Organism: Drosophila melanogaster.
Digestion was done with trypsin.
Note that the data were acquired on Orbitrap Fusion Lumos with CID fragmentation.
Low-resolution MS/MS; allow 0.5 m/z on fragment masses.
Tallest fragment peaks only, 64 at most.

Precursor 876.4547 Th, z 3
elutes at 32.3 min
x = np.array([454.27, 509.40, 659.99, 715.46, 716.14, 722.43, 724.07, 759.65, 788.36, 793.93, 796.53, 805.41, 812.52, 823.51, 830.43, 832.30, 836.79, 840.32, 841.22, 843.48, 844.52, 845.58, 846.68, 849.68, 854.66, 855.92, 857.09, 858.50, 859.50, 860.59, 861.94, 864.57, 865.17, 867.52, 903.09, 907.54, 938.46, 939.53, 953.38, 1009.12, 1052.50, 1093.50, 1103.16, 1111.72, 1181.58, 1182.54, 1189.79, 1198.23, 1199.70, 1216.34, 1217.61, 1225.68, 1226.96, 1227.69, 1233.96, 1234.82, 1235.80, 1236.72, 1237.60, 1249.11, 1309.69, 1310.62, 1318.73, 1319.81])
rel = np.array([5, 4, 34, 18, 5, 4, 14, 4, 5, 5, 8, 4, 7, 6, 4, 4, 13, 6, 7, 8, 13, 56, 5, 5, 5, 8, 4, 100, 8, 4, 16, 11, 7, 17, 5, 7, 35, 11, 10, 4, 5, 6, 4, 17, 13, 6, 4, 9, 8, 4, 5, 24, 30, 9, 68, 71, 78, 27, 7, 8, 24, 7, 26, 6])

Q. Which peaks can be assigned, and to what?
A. 845.58 y12++; 938.46 b6; 659.99 y9++; 1226.96 b17++; 1318.73 y9; 1309.69 b9; 1111.72 y17++; 724.07 y10++; 836.79 y12-H2O++ or y12-NH3++; 1181.58 b8; 939.53 b6 iso1; 953.38 y14++; 796.53 b12++; 1310.62 b9 iso1; 907.54 y5; 1319.81 y9 iso1; 1182.54 b8 iso1; 823.51 b5; 1093.50 y7; 1052.50 b7; 805.41 b5-H2O; 722.43 b4

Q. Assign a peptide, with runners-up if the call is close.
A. {"(+304.21)-TTSQTDNEQPQGETAQK(+304.21)R": "confident"}